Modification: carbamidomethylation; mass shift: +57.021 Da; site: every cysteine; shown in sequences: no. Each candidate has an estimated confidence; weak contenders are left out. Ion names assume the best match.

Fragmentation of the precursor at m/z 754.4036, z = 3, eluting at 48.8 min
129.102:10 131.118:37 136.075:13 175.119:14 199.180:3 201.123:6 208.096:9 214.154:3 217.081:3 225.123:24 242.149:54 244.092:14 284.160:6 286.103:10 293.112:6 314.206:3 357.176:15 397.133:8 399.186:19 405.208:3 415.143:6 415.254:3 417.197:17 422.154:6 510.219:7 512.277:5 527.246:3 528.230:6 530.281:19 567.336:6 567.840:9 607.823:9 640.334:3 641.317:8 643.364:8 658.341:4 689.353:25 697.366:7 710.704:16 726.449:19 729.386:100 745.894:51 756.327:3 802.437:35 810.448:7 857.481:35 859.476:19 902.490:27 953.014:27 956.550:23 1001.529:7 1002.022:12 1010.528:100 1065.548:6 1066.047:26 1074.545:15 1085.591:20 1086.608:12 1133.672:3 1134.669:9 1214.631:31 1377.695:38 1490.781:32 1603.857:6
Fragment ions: y17²⁺ = 1010.528, y6 = 729.386, b2 = 242.149, y12²⁺ = 745.894, y11 = 1377.695, y13²⁺ = 802.437, y7 = 857.481, y12 = 1490.781, y10 = 1214.631, y16²⁺ = 953.014, y15²⁺ = 902.490, y18-NH3²⁺ = 1066.047, y11²⁺ = 689.353, b2-NH3 = 225.123, y8 = 956.550, y9 = 1085.591, int DTSL = 417.197, b3 = 357.176, int QD = 244.092, y1 = 175.119, imm(Y) = 136.075, y17-NH3²⁺ = 1002.022, y10²⁺ = 607.823, b6-NH3 = 641.317, y17-H2O²⁺ = 1001.529, int YE = 293.112, y18-H2O²⁺ = 1065.548, b5-NH3 = 528.230, y13 = 1603.857, int SL = 201.123, int YEE = 422.154, b6 = 658.341, a2 = 214.154, int DT = 217.081, int SLI = 314.206, b5-H2O = 527.246, int TSLI = 415.254, b6-H2O = 640.334, y3 = 405.208
Candidate: IQDTSLILYEEVKPNLTER, 99%
Modified residues: none
Formula: C100H165N25O34
Protein: Ubiquitin carboxyl-terminal hydrolase 7 (USP7, Q93009)

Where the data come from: The sample material stems from Homo sapiens. The spectra were recorded with HCD fragmentation.